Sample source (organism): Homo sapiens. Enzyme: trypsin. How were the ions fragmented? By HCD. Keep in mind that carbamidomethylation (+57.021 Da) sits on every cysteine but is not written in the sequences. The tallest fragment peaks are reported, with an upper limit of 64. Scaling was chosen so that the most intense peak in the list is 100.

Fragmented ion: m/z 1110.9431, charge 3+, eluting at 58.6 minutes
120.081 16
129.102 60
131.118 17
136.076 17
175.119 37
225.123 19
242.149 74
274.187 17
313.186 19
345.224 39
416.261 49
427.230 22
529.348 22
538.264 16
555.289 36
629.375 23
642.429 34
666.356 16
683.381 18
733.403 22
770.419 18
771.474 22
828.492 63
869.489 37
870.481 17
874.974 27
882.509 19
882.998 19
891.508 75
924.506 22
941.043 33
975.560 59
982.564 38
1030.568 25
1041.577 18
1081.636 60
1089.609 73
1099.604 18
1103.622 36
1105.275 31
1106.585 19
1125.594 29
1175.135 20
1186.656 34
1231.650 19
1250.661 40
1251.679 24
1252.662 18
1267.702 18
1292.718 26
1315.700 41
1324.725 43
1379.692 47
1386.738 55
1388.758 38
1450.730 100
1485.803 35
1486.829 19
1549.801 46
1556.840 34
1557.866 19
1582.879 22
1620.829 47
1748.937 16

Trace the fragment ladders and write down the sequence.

The precursor has m/z 1110.9431 and charge 3+, which gives a neutral mass of 3329.807 Da.

Starting from water plus a proton (19.018), the y series reads from the C-terminus:
y1 175.119: +156.101 = R
y2 274.187: +99.068 = V
y3 345.224: +71.037 = A
y4 416.261: +71.037 = A
y5 529.348: +113.087 = L/I
y6 642.429: +113.081 = L/I
y7 771.474: +129.045 = E
y8 828.492: +57.018 = G
y9 975.560: +147.068 = F
y10 1103.622: +128.062 = Q
y11 1250.661: +147.039 = M(+15.99)
y12 1379.692: +129.031 = E
y13 1450.730: +71.038 = A
y14 1549.801: +99.071 = V
y15 1620.829: +71.028 = A
y16 1748.937: +128.108 = K
Difference between MH+ and the last y ion: 1581.88 = a gap, left open

Reading from the N-terminal end, the b series starts at a proton (1.007):
b2 242.149: +241.142 = possibly L/I + Q (order not shown)
b3 313.186: +71.037 = A
b4 427.230: +114.044 = N
b5 555.289: +128.059 = Q
b6 683.381: +128.092 = K
b7 770.419: +87.038 = S
b8 869.489: +99.070 = V
b9 982.564: +113.075 = L/I
b10 1081.636: +99.072 = V
b? 1582.879: +501.243 = a gap, left open

That gives <241.142>ANQKSVLV<501.243>KAVAEM[+15.9949]QFGELLAAVR; these steps do not settle the rest. I and L are not distinguished.

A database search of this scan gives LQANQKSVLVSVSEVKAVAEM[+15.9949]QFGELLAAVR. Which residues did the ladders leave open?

Gap 241.142 -> LQ (241.143)
Gap 501.243 -> SVSEV (501.243)
Total: 3329.802 Da calculated, 3329.807 Da from the precursor.

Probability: 0.99
Fragment matches:
120.081  F immonium
175.119  y1
225.123  b2-NH3
242.149  b2
274.187  y2
313.186  b3
345.224  y3
416.261  y4
427.230  b4
529.348  y5
538.264  b5-NH3
555.289  b5
642.429  y6
666.356  b6-NH3
683.381  b6
733.403  b14-H2O++
770.419  b7
771.474  y7
828.492  y8
869.489  b8
874.974  y16++
882.509  b17-H2O++
882.998  b17-NH3++
891.508  b17++
924.506  y17++
941.043  b18++
975.560  y9
982.564  b9
1081.636  b10
1089.609  precursor-CH4SO+++
1103.622  y10
1105.275  precursor-NH3+++
1125.594  y21++
1175.135  y22++
1186.656  y11-CH4SO
1250.661  y11
1292.718  y25-CH4SO++
1315.700  y25-H2O++
1324.725  y25++
1379.692  y12
1386.738  y13-CH4SO
1388.758  y26++
1450.730  y13
1485.803  y14-CH4SO
1549.801  y14
1556.840  y15-CH4SO
1582.879  b15
1620.829  y15
1748.937  y16